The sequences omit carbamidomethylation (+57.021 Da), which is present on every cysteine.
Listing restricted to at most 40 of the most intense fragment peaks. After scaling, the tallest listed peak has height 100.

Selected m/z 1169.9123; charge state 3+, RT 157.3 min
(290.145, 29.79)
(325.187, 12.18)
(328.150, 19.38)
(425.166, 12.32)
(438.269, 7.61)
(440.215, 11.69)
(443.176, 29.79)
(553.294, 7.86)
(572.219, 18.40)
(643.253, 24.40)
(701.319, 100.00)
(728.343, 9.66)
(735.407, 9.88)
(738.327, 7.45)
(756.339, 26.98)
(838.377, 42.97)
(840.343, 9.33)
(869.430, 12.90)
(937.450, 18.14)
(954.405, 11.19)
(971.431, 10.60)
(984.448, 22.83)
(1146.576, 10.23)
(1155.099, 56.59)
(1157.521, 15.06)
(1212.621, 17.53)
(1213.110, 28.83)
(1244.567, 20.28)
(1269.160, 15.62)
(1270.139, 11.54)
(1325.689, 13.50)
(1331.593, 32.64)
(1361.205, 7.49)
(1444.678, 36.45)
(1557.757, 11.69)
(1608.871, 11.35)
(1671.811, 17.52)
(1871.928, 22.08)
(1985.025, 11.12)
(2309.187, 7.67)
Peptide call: NTPETDEALIDPNILSLNILSSGYVHPAQDDR
Probability correct: 0.99
Modifications: none
Theoretical neutral mass: 3506.7165 Da
Precursor error: -0.4 ppm
Intensity explained: 81%
Bond coverage: 17 of 31
Observed mass: 3506.715 Da
Peak identities: 290.145 = y2 | 325.187 = int PNI | 328.150 = int TPE | 425.166 = b4-NH3 | 438.269 = int PNIL | 440.215 = int IDPN | 443.176 = int PETD | 572.219 = int PETDE | 643.253 = int PETDEA | 701.319 = y6 | 838.377 = y7 | 840.343 = b8-H2O | 937.450 = y8 | 954.405 = b9-NH3 | 971.431 = b9 | 1146.576 = y21-NH3++ | 1155.099 = y21++ | 1157.521 = y10 | 1212.621 = y22++ | 1244.567 = y11 | 1269.160 = y23++ | 1325.689 = y24++ | 1331.593 = y12 | 1361.205 = y25++ | 1444.678 = y13 | 1557.757 = y14 | 1671.811 = y15 | 1871.928 = y17 | 1985.025 = y18 | 2309.187 = y21

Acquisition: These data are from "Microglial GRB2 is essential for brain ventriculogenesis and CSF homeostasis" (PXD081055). The sample was taken from Mus musculus. Digestion: trypsin. Recorded with HCD fragmentation (instrument: Q Exactive Plus).